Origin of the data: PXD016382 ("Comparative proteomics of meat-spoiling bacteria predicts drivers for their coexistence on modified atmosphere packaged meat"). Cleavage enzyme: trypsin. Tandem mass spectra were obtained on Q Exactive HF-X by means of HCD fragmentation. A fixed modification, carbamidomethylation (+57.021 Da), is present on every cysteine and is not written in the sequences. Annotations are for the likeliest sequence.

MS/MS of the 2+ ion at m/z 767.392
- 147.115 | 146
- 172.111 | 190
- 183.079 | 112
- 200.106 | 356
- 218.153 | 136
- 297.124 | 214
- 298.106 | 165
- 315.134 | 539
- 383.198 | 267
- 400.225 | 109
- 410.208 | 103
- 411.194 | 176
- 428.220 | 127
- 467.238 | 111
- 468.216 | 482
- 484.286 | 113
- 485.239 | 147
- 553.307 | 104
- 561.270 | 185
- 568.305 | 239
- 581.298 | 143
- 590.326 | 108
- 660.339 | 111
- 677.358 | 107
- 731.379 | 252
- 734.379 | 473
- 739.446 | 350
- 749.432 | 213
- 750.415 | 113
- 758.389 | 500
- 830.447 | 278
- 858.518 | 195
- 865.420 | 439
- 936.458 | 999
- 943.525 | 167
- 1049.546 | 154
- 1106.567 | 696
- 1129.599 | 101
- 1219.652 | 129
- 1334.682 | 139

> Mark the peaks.
y_1 at 147.115 | y_2 at 218.153 | y_6 at 590.326 | y_7 at 677.358 | y_8 at 734.379 | y_9 at 865.420 | y_10 at 936.458 | y_11 at 1049.546 | y_12 at 1106.567 | y_13 at 1219.652 | y_14 at 1334.682 | b_2 at 200.106 | b_3 at 315.134 | b_4 at 428.220 | b_5 at 485.239 | b_2-NH3 at 183.079 | b_3-H2O at 297.124 | b_3-NH3 at 298.106 | b_4-H2O at 410.208 | b_4-NH3 at 411.194 | b_5-NH3 at 468.216 | b_6-NH3 at 581.298 | a_2 at 172.111 | a_4 at 400.225 | prec-H2O(2+) at 758.389

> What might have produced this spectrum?
QADIGIAMGSGTDVAK
Assignment confidence: confident, 99%
Could also be: nothing close

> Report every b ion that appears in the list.
b2, b3, b4 and b5.

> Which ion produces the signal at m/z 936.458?
The m/z 936.458 peak is y_10, meaning the last 10 residues (AMGSGTDVAK), charge 1+.

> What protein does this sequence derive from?
Cation-translocating P-type ATPase (MX635_01155, A0A2R8A326, Carnobacterium divergens), residues 631 to 646 (shared; other genes: 1).

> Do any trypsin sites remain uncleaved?
It has none.